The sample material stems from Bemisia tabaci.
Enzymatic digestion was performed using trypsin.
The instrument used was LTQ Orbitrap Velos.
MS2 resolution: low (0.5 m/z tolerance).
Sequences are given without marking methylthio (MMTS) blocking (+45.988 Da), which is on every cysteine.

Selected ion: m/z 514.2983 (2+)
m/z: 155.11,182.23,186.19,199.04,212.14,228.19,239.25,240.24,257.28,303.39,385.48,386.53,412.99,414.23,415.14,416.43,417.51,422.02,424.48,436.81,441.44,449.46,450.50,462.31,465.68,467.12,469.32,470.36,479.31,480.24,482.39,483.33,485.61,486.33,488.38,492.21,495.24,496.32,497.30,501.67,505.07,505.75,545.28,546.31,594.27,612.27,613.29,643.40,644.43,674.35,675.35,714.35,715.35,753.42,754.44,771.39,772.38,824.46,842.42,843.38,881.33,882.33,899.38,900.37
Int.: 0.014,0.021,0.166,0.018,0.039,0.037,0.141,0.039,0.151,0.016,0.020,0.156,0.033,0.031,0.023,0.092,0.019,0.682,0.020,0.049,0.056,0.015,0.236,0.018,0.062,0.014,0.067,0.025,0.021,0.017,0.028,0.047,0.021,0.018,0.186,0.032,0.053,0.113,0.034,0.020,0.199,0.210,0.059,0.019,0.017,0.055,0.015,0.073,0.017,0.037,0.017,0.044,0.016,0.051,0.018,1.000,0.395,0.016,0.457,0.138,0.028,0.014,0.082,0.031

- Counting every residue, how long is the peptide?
  The peptide has 9 residues.

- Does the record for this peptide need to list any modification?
  None.

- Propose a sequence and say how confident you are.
    GKAPEEIRK | almost certain, 99%

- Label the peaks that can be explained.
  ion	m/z
y3	416.43
y4	545.28
y5	674.35
y6	771.39
y6++	386.53
y7	842.42
y7++	422.02
b2	186.19
b3	257.28
b5	483.33
b6	612.27
b8	881.33
y6-H2O	753.42
b3-H2O	239.25
parent-H2O++	505.07
y3 iso1	417.51
y4 iso1	546.31
b6 iso1	613.29
y5 iso1	675.35
y6 iso1	772.38
y7 iso1	843.38
b8 iso1	882.33

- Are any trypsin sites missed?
  missed=2; after K2 and R8.